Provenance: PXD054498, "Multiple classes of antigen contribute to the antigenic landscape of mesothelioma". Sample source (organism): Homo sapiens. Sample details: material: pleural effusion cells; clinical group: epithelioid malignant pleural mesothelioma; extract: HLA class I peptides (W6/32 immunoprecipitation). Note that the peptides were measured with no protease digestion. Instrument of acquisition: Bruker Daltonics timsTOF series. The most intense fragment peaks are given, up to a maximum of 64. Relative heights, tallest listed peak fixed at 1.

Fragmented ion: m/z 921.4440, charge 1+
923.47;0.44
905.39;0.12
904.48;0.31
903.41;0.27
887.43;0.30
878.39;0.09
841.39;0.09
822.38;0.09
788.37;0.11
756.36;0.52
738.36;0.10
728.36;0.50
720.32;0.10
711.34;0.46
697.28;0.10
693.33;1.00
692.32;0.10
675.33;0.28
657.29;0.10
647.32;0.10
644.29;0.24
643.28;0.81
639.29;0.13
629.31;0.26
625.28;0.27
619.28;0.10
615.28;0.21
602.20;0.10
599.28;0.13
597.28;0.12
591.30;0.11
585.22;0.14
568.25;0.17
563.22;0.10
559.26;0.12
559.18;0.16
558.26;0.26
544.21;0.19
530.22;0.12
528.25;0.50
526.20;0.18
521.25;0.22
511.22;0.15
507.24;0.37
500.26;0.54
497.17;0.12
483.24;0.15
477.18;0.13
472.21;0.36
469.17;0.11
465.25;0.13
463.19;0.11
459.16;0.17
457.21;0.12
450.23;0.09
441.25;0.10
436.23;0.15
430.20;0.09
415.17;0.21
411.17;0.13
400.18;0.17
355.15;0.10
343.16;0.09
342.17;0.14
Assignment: VEWGGGGIF, probability 0.99
Elemental formula: C44H60N10O12 | Mass error: -2.7 ppm | Intensity explained: 30% | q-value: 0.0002 | Protein's organism: Homo sapiens | Measured neutral mass: 920.437 Da | Residues whose order the peaks leave open: W3-G4
Fragment ions:
693.33 → y7
643.28 → b7
756.36 → b8
728.36 → a8
472.21 → b4
615.28 → a7
568.25 → b6-H2O
511.22 → b5-H2O
738.36 → b8-H2O
822.38 → y8
450.23 → y5